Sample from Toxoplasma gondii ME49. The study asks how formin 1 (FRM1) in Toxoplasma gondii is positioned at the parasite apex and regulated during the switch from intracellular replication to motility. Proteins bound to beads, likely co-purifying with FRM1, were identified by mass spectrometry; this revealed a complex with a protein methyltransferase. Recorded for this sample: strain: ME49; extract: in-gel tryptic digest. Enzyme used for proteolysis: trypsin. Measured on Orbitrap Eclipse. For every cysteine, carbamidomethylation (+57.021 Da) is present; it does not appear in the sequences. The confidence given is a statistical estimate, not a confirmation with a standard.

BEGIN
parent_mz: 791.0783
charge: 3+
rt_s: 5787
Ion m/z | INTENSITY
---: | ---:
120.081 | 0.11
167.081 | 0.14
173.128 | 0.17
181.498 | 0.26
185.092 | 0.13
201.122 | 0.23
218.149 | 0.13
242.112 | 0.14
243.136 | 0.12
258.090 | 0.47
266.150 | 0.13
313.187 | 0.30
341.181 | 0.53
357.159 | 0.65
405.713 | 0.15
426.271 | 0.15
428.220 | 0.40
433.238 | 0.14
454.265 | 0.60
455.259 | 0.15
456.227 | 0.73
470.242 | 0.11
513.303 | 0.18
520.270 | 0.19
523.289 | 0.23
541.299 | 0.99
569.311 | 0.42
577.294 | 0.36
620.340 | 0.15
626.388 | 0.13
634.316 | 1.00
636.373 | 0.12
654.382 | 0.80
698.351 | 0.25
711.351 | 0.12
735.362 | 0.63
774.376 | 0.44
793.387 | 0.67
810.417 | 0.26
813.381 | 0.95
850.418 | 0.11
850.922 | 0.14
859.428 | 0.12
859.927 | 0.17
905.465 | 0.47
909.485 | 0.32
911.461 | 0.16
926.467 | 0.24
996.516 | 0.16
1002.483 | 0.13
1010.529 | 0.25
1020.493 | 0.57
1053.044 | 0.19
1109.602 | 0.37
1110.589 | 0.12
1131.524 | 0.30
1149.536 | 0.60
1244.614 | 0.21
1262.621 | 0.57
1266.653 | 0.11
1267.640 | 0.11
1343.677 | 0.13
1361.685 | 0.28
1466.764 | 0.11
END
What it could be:
1. ISPSGVIPCVVIEDLGTGGSNTAK | very strong, 99%
Molecular formula: C101H171N27O36S
Calculated monoisotopic mass: 2370.2101 Da
Precursor error: +1.3 ppm
Bonds covered: 15 of 23
Source protein: Uncharacterized protein (TGME49_250820, A0A125YIE5)
Location: 495-518
Species: Toxoplasma gondii
Fragment assignments: 167.081 [int(SP-H2O)] | 173.128 [a2+] | 185.092 [int(SP)] | 201.122 [b2+] | 218.149 [y2+] | 242.112 [int(PSG)] | 258.090 [int(PC)] | 341.181 [int(PSGV)] | 357.159 [int(PCV)] | 433.238 [y4+] | 454.265 [int(PSGVI)] | 456.227 [int(PCVV)] | 470.242 [int(VIPC)] | 513.303 [a6+] | 520.270 [y5+] | 523.289 [b6-H2O+] | 541.299 [b6+] | 569.311 [int(PCVVI)] | 577.294 [y6+] | 626.388 [a7+] | 634.316 [y7+] | 636.373 [b7-H2O+] | 654.382 [b7+] | 698.351 [int(PCVVIE)] | 735.362 [y8+] | 774.376 [y9-H2O+] | 850.418 [y17-H2O++] | 850.922 [y17-NH3++] | 859.428 [y17++] | 859.927 [y17++ iso1] | 905.465 [y10+] | 911.461 [b9+] | 1002.483 [y11-H2O+] | 1010.529 [b10+] | 1020.493 [y11+] | 1109.602 [b11+] | 1131.524 [y12-H2O+] | 1149.536 [y12+] | 1244.614 [y13-H2O+] | 1262.621 [y13+] | 1343.677 [y14-H2O+] | 1361.685 [y14+] | 1466.764 [b14+]